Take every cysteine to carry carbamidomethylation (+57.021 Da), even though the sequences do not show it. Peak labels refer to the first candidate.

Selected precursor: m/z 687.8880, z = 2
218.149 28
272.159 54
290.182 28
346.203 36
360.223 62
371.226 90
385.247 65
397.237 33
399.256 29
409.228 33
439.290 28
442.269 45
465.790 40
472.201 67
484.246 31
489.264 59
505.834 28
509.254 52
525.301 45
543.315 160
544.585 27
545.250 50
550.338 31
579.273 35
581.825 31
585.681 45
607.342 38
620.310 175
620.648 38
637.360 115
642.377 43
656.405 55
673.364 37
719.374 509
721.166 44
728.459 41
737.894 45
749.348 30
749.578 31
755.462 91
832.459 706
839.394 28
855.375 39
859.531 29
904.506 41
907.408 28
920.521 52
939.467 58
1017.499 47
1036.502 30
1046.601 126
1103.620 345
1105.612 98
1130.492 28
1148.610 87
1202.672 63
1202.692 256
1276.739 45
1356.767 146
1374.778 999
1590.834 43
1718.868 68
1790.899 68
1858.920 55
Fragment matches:
218.15  y2
272.16  b3
360.22  y4
371.23  int(VGK[hydroxyisobutyryl])
442.27  int(AVGK[hydroxyisobutyryl])
489.26  y5
525.30  b5-H2O
543.32  b5
620.31  y6
637.36  y12++
656.41  b6
719.37  y7
755.46  b7
832.46  y8
1046.60  y9
1103.62  y10
1202.67  y11
Best candidate: TAVGK[hydroxyisobutyryl]IVMEAAAK, 0.90
Mods: hydroxyisobutyrylation on K5; Monoisotopic mass: 1373.7588 Da; Mass error: +1.9 ppm; Intensity explained: 45%; Cleavages seen: 10 of 12; Stretches of unproven order: A12-K13

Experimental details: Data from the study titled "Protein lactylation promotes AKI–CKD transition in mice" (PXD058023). The sample material stems from Mus musculus. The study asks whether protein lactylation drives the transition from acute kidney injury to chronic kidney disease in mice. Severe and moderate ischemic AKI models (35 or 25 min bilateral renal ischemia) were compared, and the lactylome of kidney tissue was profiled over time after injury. Sample conditions: material: kidney. Proteins were proteolysed with trypsin. Acquisition was done on timsTOF Pro. Fragments with a clear isotope pattern were recalculated as singly charged ions.